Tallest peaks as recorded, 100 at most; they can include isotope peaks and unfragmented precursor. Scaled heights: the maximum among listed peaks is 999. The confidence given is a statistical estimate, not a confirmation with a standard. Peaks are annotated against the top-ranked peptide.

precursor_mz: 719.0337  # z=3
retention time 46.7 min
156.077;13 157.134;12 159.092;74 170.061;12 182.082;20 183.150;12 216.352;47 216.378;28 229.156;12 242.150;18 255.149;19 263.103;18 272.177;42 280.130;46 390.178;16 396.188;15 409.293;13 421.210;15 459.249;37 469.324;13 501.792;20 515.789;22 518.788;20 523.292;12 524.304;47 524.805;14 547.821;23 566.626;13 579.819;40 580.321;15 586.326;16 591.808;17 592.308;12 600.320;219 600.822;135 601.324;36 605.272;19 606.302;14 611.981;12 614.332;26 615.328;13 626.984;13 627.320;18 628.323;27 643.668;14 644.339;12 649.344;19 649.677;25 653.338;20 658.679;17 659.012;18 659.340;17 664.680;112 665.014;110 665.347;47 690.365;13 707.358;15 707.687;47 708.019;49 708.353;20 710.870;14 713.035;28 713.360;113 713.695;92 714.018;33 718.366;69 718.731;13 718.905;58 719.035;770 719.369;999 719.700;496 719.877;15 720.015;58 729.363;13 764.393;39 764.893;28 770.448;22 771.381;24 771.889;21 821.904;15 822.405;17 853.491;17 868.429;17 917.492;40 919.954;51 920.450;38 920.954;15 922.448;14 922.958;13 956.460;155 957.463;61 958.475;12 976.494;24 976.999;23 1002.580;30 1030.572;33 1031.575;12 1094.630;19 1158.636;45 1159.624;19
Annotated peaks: 182.082 is y1 | 614.332 is y4 | 729.363 is y5 | 600.320 is y8(2+) | 764.393 is y11(2+) | 821.904 is y12(2+) | 628.323 is b5 | 956.460 is b8 | 771.381 is b12(2+) | 868.429 is y6-17 | 591.808 is y8-17(2+) | 919.954 is y14-17(2+) | 976.494 is y15-17(2+) | 922.448 is b14-17(2+) | 272.177 is a2 | 713.035 is parent-18(3+) | 713.360 is parent-17(3+) | 719.035 is parent(3+) | 159.092 is W immonium | 592.308 is y8-17(2+) M+1 | 600.822 is y8(2+) M+1 | 601.324 is y8(2+) M+2 | 713.695 is parent-17(3+) M+1 | 719.369 is parent(3+) M+1 | 719.700 is parent(3+) M+2 | 764.893 is y11(2+) M+1 | 771.889 is b12(2+) M+1 | 822.405 is y12(2+) M+1 | 920.450 is y14-17(2+) M+1 | 920.954 is y14-17(2+) M+2 | 957.463 is b8 M+1 | 976.999 is y15-17(2+) M+1
Proposed peptide: WLGRDVNDWKRDRYLY (90%)
Chemical formula: C99H143N29O26; Matched intensity: 68%; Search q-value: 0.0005; Protein: Uncharacterized protein (HERILL_LOCUS4199, A0A7R8YSW8); Position in protein: 17-32; Observed mass: 2154.079 Da; Order not fixed by the main ion series: W1-R4, V6-D8, W9-R11, R13-L15

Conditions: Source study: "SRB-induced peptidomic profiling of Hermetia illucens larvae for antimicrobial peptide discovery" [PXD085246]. The sample was prepared from Hermetia illucens. Sample conditions: material: whole larvae; time: fifth-instar larvae, 24 h after challenge; treatment: untreated control; extract: 8 M urea lysate, ultrafiltration filtrate (peptides). A protease was not used on the sample before the peptides were measured. The peptide ions were fragmented by HCD; the mass spectrometer was Q Exactive HF-X.